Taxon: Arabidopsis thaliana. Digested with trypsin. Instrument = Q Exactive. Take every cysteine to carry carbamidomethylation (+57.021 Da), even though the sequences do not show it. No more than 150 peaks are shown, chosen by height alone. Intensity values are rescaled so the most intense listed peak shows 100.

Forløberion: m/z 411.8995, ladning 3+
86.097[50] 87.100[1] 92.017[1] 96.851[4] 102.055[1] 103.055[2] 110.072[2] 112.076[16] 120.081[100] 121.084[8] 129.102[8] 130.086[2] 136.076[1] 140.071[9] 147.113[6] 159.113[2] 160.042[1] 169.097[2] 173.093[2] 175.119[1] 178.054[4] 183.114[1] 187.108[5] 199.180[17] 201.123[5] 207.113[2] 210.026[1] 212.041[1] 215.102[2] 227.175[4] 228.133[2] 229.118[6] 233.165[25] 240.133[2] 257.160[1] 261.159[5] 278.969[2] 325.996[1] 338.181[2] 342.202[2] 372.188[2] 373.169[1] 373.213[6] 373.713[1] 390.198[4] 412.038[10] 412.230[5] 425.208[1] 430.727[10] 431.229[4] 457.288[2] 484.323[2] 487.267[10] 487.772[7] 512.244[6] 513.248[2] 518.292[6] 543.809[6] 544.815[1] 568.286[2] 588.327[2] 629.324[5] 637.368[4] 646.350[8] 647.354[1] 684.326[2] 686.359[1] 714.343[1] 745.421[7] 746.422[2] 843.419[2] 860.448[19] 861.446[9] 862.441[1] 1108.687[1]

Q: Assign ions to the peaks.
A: y1+ = 147.113, y3+ = 390.198, y4+ = 518.292, y5+ = 646.350, y6+ = 745.421, y6++ = 373.213, y7+ = 860.448, y7++ = 430.727, y8++ = 487.267, y9++ = 543.809, b2+ = 261.159, y1-H2O+ = 129.102, y1-NH3+ = 130.086, y3-H2O+ = 372.188, y3-NH3+ = 373.169, y5-NH3+ = 629.324, y7-NH3+ = 843.419, a2+ = 233.165, internal DV-CO = 187.108, internal LI-CO = 199.180, internal ID-CO = 201.123, internal DV = 215.102, internal LI = 227.175, internal VQ = 228.133, internal ID = 229.118, internal QK = 257.160, internal LID = 342.202, L/I immonium = 86.097, F immonium = 120.081, L/I immonium isotope = 87.100, F immonium isotope = 121.084, y6++ isotope = 373.713, y7++ isotope = 431.229, y8++ isotope = 487.772, y5+ isotope = 647.354, y6+ isotope = 746.422, y7+ isotope = 861.446, y7+ 2nd isotope = 862.441

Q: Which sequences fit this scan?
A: FLIDVQKQDK
Assignment confidence: confident
Runners-up: -

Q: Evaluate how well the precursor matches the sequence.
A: The calculated value is m/z 411.8994, and the resulting error is +0.1 ppm.